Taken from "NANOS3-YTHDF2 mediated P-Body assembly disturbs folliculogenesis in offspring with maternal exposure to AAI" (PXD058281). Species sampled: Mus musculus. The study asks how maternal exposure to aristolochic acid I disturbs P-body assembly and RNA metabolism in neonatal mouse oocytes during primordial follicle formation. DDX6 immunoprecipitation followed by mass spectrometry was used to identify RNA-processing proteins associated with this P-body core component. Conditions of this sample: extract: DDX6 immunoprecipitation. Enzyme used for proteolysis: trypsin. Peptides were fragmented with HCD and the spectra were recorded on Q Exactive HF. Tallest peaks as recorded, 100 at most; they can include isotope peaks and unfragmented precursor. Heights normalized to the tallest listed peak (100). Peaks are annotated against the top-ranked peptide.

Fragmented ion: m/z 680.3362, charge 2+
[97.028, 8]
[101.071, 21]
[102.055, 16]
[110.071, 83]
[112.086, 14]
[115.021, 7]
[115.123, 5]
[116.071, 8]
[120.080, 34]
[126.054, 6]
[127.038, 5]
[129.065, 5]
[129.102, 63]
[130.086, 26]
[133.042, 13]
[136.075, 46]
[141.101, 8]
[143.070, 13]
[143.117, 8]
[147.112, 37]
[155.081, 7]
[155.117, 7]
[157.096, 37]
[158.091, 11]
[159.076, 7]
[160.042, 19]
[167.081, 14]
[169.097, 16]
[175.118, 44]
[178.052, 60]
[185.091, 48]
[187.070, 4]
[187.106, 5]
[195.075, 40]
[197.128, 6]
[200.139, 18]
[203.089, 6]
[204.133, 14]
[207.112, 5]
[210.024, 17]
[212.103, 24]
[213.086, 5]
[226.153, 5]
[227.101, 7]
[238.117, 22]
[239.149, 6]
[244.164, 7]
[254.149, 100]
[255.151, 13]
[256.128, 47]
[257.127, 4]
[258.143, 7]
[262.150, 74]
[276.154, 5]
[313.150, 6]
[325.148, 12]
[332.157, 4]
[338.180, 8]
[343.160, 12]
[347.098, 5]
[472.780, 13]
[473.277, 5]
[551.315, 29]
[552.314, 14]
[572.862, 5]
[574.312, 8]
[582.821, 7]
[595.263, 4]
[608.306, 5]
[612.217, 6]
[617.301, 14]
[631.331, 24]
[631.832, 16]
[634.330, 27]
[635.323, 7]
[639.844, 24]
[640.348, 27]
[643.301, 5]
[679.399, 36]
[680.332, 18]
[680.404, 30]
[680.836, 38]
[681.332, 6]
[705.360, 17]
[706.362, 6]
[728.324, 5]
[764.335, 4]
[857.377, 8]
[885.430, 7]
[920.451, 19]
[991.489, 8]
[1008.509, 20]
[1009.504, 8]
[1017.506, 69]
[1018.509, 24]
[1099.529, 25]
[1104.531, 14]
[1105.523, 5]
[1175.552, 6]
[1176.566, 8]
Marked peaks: y1 175.118; y5 634.330; y6 705.360; y8 920.451; y9 1017.506; y10 1104.531; b2 185.091; b3 256.128; b4 343.160; y1-NH3 158.091; y5-NH3 617.301; b2-H2O 167.081; b3-H2O 238.117; b4-H2O 325.148; a2 157.096; p++ 680.332; PSQ internal 313.150; APY internal 332.157; Q immonium 101.071; R-NH3 immonium 112.086; Y immonium 136.075; y6 iso1 706.362; y9 iso1 1018.509
Suggested sequence: SPASPSQAPYAQR
Estimated probability: 99%
Modifications: none | Formula: C58H90N18O20 | Theoretical neutral mass: 1358.6579 Da | Error: -0.0 ppm | Bond coverage: 7 of 12 | Source protein: Cytoplasmic polyadenylation element-binding protein 3 (Cpeb3, Q7TN99) | Residues: 194-206 | Order not shown by the fragments: S1-P2, S6-Q7, P9-Q12